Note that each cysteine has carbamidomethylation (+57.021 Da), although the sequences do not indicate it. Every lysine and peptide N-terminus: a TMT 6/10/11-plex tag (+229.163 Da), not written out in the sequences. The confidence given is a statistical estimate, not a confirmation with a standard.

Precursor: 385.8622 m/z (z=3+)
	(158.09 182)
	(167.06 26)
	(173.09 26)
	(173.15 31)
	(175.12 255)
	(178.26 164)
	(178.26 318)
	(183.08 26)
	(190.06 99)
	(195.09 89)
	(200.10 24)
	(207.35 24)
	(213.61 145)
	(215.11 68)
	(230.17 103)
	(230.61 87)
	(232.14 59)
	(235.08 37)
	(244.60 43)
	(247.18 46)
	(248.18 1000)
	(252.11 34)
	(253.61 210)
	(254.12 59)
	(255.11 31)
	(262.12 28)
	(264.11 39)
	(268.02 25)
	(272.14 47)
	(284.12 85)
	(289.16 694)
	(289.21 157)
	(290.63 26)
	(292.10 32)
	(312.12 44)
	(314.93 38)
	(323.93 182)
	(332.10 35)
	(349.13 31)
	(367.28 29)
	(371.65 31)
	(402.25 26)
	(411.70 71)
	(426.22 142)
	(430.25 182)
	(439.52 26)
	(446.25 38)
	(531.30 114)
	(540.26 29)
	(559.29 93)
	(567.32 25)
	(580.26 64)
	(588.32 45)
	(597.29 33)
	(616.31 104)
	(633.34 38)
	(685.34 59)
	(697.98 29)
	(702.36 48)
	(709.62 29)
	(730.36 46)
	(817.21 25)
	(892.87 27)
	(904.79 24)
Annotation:
175.12  y1+
289.16  y2+
426.22  y3+
213.61  y3++
540.26  y4+
616.31  b3+
730.36  b4+
158.09  y1-NH3+
272.14  y2-NH3+
262.12  y4-NH3++
588.32  a3+
702.36  a4+
230.17  whole tag
Rank 1: EQENHNR
Probability: 0.85
Alternatives: other 0.15
Molecular formula: C43[13C]4H75N16[15N]O17
Precursor error: +1.4 ppm
Bond coverage: 4 of 6
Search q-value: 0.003
Protein's organism: Cricetulus griseus
Order not shown by the fragments: E1-E3

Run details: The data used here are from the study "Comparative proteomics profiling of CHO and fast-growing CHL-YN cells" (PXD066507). Sample from Cricetulus griseus. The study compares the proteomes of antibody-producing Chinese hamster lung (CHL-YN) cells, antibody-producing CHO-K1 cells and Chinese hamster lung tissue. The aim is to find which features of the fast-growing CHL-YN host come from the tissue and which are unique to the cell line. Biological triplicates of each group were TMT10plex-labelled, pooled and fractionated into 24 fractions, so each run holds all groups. Conditions of this sample: tmt channels: CHO-K1-IgG cells, CHL-YN-IgG cells, lung tissue (triplicates); fraction: 12. Digestion enzyme: trypsin. Which instrument and fragmentation? Orbitrap Fusion Lumos and HCD.